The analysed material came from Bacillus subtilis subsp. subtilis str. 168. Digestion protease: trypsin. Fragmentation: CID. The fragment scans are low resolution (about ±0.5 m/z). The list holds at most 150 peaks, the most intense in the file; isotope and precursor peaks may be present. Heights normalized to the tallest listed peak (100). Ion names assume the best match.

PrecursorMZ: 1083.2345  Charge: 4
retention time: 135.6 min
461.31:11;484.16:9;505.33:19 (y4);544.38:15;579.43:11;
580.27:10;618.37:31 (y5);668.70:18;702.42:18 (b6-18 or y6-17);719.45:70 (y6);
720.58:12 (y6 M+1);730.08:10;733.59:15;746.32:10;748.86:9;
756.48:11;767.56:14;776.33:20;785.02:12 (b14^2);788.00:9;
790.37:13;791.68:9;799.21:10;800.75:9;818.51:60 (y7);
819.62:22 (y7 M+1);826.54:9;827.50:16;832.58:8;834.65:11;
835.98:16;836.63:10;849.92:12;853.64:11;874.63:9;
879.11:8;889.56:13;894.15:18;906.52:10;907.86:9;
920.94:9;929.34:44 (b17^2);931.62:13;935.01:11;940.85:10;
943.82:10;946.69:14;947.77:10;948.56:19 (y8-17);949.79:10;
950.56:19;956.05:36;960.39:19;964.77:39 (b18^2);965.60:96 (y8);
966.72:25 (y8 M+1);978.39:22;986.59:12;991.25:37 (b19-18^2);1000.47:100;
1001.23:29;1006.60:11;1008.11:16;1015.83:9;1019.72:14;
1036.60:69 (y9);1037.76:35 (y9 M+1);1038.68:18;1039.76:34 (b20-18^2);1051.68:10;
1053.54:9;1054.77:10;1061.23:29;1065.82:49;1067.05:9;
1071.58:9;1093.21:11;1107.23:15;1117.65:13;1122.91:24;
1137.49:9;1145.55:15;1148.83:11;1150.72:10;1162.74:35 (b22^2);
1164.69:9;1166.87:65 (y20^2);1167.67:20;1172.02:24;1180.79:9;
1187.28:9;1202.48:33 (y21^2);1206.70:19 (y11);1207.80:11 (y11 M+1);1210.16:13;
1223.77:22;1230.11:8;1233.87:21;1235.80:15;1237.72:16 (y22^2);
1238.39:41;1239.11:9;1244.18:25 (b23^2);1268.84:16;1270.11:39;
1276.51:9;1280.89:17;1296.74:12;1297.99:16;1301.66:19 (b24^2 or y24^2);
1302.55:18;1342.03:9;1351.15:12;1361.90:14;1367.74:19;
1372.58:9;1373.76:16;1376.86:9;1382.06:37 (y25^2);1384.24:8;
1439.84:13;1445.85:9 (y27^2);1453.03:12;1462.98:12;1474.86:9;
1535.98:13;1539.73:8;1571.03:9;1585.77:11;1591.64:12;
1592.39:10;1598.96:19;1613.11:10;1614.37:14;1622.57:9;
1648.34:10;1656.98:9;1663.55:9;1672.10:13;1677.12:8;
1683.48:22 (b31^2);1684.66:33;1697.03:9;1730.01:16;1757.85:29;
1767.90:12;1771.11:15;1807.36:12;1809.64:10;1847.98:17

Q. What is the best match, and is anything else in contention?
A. YTIVDKDTC(+57.02)IAC(+57.02)GAC(+57.02)GAAAPDIYDYDDEGIAFVTLDENK - 99%

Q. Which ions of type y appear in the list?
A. y4, y5, y6, y7, y8, y9, y11, y20, y21, y22, y25 and y27.